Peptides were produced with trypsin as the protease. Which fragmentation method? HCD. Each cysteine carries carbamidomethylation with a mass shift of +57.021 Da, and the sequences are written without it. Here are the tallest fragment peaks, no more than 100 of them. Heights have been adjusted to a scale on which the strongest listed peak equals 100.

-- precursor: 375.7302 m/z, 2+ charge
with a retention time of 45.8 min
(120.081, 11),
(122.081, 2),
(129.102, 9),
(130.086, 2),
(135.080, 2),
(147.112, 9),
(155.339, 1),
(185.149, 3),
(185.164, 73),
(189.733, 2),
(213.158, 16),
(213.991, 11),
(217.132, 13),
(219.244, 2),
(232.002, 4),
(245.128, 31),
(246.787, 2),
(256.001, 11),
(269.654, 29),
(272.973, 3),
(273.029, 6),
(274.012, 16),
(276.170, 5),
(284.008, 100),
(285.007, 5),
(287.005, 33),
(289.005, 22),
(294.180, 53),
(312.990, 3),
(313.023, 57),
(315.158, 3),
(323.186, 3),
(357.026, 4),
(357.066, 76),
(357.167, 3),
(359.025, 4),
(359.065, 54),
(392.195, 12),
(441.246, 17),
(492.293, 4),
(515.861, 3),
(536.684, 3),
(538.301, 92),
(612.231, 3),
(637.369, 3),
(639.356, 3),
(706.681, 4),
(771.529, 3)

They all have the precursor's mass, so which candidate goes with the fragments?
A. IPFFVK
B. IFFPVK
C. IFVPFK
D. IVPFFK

The answer is D. b and y ions matched: 2 for A, 2 for B, 3 for C and 7 for D.

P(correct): 0.95
Ions assigned: 120.081 [imm(F)]; 129.102 [y1-H2O+]; 130.086 [y1-NH3+]; 147.112 [y1+]; 185.164 [a2+]; 213.158 [b2+]; 269.654 [y4++]; 276.170 [y2-H2O+]; 294.180 [y2+]; 392.195 [internal PFF]; 441.246 [y3+]; 538.301 [y4+]; 637.369 [y5+]